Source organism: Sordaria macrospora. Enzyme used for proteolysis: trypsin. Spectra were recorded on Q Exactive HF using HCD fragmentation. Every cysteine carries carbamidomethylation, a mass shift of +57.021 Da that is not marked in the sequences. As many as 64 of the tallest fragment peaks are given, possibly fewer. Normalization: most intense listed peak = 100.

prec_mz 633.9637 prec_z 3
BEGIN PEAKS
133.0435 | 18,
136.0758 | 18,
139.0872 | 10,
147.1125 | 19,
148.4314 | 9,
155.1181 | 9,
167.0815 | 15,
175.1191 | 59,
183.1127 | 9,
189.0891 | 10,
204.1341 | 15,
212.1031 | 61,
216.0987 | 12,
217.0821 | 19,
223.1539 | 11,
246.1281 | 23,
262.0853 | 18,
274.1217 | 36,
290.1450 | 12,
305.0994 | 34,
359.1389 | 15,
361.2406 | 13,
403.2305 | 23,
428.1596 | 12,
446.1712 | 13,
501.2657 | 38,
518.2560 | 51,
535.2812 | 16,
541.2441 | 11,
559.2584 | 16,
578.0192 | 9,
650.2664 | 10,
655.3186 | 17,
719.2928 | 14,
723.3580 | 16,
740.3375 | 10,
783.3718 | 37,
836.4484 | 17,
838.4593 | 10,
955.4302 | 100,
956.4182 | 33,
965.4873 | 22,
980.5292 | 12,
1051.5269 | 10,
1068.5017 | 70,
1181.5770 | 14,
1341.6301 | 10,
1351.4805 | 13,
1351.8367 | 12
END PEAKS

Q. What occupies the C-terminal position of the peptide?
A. Arginine (R).

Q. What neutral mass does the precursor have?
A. M = (m/z − 1.00728) × 3 = 1898.869 Da.

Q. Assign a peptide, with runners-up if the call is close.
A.
1. PNM(ox)SICILGDQHDIDR [very strong]

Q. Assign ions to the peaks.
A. imm C(cam) 133.04, y1 175.12, b2 212.10, internal IC-CO 246.13, internal NM(ox) 262.09, internal IC 274.12, y2 290.15, b3 359.14, y3 403.23, b4-H2O 428.16, b4 446.17, y4 518.26, b5-H2O 541.24, b5 559.26, y5 655.32, b6 719.29, y6 783.37, y8 955.43, y9 1068.50, y10 1181.58, y11 1341.63